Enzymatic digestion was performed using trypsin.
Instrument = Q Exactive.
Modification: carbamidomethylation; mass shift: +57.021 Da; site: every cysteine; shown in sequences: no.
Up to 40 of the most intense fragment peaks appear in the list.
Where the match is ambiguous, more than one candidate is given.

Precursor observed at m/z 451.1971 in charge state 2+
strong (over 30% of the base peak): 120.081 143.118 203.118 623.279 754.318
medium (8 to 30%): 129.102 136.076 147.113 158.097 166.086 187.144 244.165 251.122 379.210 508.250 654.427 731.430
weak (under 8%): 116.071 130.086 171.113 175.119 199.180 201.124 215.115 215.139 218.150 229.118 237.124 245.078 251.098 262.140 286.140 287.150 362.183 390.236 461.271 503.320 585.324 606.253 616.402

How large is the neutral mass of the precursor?
Multiplying (m/z − 1.00728) by 2 gives a neutral mass of 900.380 Da.

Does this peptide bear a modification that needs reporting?
None to report.

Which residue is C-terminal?
G = glycine.

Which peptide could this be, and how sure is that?
* FMDEFRG (prob. 99%)

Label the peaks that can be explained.
imm. F = 120.081; y5 = 623.279; y6 = 754.318; a2 = 251.122; y3 = 379.210; y4 = 508.250; internal-DE = 245.078; y3-NH3 = 362.183; y2-NH3 = 215.115; y5-NH3 = 606.253

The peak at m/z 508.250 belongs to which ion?
Ion: y4. m/z: 508.250. Corresponds to the last 4 residues (EFRG), charge 1+.